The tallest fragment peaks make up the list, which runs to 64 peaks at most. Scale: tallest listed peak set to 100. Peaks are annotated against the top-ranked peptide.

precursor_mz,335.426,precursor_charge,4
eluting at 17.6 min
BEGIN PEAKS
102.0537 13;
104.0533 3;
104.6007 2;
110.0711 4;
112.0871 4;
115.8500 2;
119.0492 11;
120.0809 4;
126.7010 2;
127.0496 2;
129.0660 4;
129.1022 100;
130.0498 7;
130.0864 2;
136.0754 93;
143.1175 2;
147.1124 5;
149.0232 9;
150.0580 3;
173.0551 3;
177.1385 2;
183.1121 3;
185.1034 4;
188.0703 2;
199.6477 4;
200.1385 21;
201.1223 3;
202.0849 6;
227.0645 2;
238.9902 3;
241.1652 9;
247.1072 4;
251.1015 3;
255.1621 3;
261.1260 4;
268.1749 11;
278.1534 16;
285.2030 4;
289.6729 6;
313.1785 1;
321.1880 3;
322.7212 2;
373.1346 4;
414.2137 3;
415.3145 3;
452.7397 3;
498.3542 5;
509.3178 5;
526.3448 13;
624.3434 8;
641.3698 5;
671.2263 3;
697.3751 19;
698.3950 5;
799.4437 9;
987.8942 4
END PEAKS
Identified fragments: [(102.0537, "imm. E"), (104.0533, "imm. M"), (112.0871, "imm. R-NH3"), (136.0754, "imm. Y"), (150.0580, "y1"), (199.6477, "b3²⁺"), (255.1621, "b4-NH3²⁺"), (261.1260, "y2-NH3"), (268.1749, "b2-NH3"), (278.1534, "y2"), (285.2030, "b2"), (321.1880, "b5²⁺"), (498.3542, "a4"), (509.3178, "b4-NH3"), (526.3448, "b4"), (624.3434, "b5-NH3"), (641.3698, "b5"), (698.3950, "b6")]
Proposed sequence: KRIQDGEYAKM (confidence 99%)
Modifications: none
Monoisotopic mass: 1337.6762 Da
Cleavages seen: 7 of 10
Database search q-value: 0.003
From protein: Ketol-acid reductoisomerase (NADP(+)) (ilvC, Q9HVA2)
Position in protein: 279-289
Termini: one end was not made by the enzyme

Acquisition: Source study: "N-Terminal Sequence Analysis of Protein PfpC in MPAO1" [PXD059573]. Organism(s): Pseudomonas aeruginosa PAO1. Gel band destained, reduced with DTT, alkylated with iodoacetamide, digested in-gel with trypsin, chymotrypsin or Glu-C, peptides extracted with acetonitrile and formic acid; LC-MS/MS on Q Exactive HF. Experimental condition: strain: MPAO1; extract: in-gel protease digest. The protease here was chymotrypsin. Spectra were acquired on Q Exactive HF.